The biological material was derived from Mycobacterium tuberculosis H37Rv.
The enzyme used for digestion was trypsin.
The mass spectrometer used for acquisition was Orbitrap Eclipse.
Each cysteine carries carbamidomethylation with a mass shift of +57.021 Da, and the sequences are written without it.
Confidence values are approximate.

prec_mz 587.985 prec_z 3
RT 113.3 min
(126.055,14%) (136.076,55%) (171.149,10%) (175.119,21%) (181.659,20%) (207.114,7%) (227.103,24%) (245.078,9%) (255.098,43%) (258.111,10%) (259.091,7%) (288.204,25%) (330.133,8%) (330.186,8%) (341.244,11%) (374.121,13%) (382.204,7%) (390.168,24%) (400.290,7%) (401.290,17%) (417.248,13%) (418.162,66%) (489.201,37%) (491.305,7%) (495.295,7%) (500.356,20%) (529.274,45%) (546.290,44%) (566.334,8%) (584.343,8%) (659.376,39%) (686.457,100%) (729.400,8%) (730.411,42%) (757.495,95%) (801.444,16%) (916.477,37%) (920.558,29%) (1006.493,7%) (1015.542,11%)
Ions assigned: 175.119 [y1+ +R], 288.204 [y2+ +L], 417.248 [y3+ +E], 546.290 [y4+ +E], 659.376 [y5+ +L], 330.186 [y5++], 730.411 [y6+ +A], 801.444 [y7+ +A], 916.477 [y8+ +D], 1015.542 [y9+ +V], 584.343 [b7+], 495.295 [b6-H2O+], 566.334 [b7-H2O+], 729.400 [b8-H2O+], 258.111 [int(DAA)], 136.076 [imm Y]
Interpretation: AGALTVAYVDAALEELR
Probability: 99%
Modifications: none | Explained intensity: 36% | From protein: Ribonuclease VapC3 (vapC3, P9WFB7) | Position in protein: 62-78 | Protein's organism: Mycobacterium tuberculosis | Precursor neutral mass: 1760.933 Da | Order not shown by the fragments: A1-A7